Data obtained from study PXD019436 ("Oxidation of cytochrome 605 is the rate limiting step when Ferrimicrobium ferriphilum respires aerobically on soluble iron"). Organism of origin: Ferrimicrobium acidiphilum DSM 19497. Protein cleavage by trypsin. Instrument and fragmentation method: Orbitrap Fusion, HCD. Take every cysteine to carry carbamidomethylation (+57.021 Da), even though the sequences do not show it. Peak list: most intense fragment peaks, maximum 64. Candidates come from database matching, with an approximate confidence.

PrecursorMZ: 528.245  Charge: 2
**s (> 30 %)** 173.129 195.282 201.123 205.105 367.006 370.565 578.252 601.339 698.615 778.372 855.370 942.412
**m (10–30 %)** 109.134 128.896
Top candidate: ISPDHLDQM - moderate, 80% / something else - very low, 20%
Observed mass: 1054.475 Da
What each peak is: 173.13 is a2+, 201.12 is b2+, 778.37 is b7+, 855.37 is y7+, 942.41 is y8+